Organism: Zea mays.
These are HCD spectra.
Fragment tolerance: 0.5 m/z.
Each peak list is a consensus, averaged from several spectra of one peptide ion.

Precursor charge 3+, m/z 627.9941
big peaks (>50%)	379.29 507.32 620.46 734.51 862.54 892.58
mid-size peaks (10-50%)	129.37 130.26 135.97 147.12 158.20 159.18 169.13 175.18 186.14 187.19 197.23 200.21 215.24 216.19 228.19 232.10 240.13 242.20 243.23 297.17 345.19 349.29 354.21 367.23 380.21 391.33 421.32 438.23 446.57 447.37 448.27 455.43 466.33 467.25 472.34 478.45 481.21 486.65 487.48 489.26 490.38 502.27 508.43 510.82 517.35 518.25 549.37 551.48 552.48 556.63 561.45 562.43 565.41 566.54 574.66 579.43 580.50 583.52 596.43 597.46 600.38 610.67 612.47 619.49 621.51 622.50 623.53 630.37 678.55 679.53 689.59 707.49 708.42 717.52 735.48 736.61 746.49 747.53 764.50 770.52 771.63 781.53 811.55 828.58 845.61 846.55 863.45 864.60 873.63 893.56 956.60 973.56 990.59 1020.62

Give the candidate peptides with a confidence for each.
TGGLHIQGQQQNIQFGR
Confidence: confident
Lower-ranked matches: -

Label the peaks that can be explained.
y6	734.51
y4	507.32
y5	620.46
y7	862.54
b9	892.58
y3	379.29
b5	466.33
b7	707.49
y6 M+1	735.48
b6	579.43
y1	175.18
y7 M+1	863.45
y4 M+1	508.43
b8	764.50
y8	990.59
b9 M+1	893.56
b7 M+1	708.42
b2	159.18
y5 M+1	621.51
b10 2+	510.82
b10	1020.62
y3 M+1	380.21
y2-NH3	215.24
y1-NH3	158.20
b6 M+1	580.50
b5 M+1	467.25
b6-H2O	561.45